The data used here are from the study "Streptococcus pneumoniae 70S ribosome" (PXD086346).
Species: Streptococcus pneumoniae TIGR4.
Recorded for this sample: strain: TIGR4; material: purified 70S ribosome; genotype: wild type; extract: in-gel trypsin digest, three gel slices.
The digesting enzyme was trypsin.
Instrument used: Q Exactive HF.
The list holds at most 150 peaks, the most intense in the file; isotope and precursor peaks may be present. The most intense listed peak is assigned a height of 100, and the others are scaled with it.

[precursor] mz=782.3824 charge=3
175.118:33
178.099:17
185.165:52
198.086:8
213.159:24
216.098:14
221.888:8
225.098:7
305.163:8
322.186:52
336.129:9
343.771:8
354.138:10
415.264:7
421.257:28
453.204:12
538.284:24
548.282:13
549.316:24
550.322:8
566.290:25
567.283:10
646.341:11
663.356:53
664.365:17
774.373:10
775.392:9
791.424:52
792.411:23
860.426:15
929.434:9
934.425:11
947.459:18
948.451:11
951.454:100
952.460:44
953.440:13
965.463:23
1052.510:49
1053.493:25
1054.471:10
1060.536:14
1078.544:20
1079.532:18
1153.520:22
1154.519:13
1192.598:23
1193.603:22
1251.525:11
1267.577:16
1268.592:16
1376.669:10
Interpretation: IVESHPNTSLNTTC[Carbamidomethyl]QNQVFR
Probability: 99%
Modified residues: carbamidomethylation on C14
Mass error: +1.0 ppm
Explained intensity: 80%
Bond coverage: 13 of 19
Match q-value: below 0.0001
Protein: Sensor histidine kinase BlpH (blpH, A0A0H2UNS8)
Taxon: Streptococcus pneumoniae
Order not shown by the fragments: I1-V2, E3-H5, N7-S9, Q15-N16
Interpreted peaks: 951.454 -> y_7; 663.356 -> b_6; 322.186 -> y_2; 791.424 -> y_6; 185.165 -> a_2; 1052.510 -> y_8; 952.460 -> y_7 isotope; 175.118 -> y_1; 421.257 -> y_3; 566.290 -> b_5; 549.316 -> y_4; 213.159 -> b_2; 1192.598 -> b_11; 965.463 -> b_9; 1153.520 -> y_9; 1193.603 -> b_11 isotope; 1078.544 -> b_10; 947.459 -> b_9-H2O; 664.365 -> b_6 isotope; 1267.577 -> y_10; 860.426 -> b_8-H2O; 216.098 -> int NT; 1060.536 -> b_10-H2O; 1154.519 -> y_9 isotope; 548.282 -> b_5-H2O; 934.425 -> y_7-NH3; 948.451 -> b_9-NH3; 646.341 -> y_5-NH3; 354.138 -> int ESH; 774.373 -> y_6-NH3; 1376.669 -> b_13-H2O; 336.129 -> int ESH-H2O; 198.086 -> int NT-H2O; 305.163 -> y_2-NH3; 550.322 -> y_4 isotope; 225.098 -> int SH